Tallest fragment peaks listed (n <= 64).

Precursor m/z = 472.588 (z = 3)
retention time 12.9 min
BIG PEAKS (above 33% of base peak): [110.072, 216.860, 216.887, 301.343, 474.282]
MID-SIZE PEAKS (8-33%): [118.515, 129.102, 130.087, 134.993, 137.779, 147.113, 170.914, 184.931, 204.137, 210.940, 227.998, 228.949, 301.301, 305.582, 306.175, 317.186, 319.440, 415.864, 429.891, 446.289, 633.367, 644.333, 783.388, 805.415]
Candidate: RFAVHGDTRATGK
Match confidence: 0.90
PTMs: none | Molecular formula: C60H98N22O18 | Explained intensity: 39% | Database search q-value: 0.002 | Protein: Tubulin polymerization-promoting protein (Tppp, Q7TQD2) | Location: 56-68 | Taxon: Mus musculus | Stretches of unproven order: R1-V4, G6-D7, T8-T11
Assigned peaks: 147.113 [y1], 204.137 [y2], 633.367 [y6], 317.186 [y6^2], 805.415 [y8], 474.282 [b4], 306.175 [b5^2], 783.388 [b7], 129.102 [y1-18], 130.087 [y1-17], 446.289 [a4], 110.072 [immonium H]

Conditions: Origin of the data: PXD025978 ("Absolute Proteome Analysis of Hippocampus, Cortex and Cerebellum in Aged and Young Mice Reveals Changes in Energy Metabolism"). The sample originates from Mus musculus. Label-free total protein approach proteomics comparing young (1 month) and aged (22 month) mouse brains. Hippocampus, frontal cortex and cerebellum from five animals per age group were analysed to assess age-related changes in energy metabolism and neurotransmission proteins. The sample: strain: C57BL/10J; extract: SDS lysate, MED FASP LysC and trypsin digest. Cleaved with trypsin. Run on Q Exactive HF, fragmented with HCD.